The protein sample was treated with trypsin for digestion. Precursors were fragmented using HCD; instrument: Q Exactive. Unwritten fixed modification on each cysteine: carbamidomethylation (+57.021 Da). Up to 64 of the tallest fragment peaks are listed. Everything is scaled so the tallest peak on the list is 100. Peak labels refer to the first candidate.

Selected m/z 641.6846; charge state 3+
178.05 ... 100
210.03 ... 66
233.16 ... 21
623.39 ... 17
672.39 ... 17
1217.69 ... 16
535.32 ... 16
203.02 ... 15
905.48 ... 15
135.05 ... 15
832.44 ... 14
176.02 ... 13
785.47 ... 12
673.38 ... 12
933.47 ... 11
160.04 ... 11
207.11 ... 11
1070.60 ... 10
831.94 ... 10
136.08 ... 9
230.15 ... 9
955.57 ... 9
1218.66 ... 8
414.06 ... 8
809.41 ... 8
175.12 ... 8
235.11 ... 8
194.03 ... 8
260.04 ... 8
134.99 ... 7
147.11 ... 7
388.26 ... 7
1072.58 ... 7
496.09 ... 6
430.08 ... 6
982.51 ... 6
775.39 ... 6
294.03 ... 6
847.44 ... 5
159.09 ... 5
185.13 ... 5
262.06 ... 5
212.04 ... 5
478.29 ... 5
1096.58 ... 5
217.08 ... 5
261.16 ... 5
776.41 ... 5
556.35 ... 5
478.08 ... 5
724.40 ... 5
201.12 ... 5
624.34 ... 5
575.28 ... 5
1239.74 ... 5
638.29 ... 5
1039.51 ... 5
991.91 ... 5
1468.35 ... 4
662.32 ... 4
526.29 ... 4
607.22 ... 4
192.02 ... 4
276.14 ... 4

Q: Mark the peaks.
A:
233.16  a2
672.39  y6
535.32  y5
905.48  y16^2
832.44  y15^2 iso1
785.47  y7
673.38  y12^2
1070.60  y10
831.94  y15^2
955.57  y9
147.11  y1
388.26  y4
478.29  y9^2
261.16  b2
1039.51  b9
276.14  int FAG

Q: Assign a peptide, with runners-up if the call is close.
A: IFSETKFDAVIHFAGLK
Match probability: 0.99